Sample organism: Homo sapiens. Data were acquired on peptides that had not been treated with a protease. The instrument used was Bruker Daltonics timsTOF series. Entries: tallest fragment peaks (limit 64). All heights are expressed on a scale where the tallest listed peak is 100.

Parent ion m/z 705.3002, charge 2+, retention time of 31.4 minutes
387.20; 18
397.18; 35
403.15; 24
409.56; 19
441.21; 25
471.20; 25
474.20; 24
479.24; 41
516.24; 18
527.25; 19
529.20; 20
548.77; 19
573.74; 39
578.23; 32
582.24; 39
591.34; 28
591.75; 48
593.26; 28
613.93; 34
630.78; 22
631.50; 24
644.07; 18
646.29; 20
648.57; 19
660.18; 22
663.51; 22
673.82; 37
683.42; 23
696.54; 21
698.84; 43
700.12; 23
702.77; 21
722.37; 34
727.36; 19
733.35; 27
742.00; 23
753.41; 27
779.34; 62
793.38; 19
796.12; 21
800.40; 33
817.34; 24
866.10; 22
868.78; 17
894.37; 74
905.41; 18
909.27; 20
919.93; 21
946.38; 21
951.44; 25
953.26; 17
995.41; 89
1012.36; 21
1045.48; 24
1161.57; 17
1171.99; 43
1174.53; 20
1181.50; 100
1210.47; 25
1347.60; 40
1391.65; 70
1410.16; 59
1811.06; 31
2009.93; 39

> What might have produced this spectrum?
{"EVWTDWNNMSK": "99%"}

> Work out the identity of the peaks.
y9 1181.50, y8 995.41, y7 894.37, y6 779.34, y9-H2O++ 582.24, y5 593.26, b6 817.34, int. WTD 403.15, b4 516.24, a3 387.20

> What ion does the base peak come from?
The peak at m/z 1181.50 comes from y9, that is, the last 9 residues (WTDWNNMSK), charge 1+.

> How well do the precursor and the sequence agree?
Taking 705.3114 as the calculated m/z, the error equals -15.8 ppm.

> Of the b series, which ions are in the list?
b4 and b6.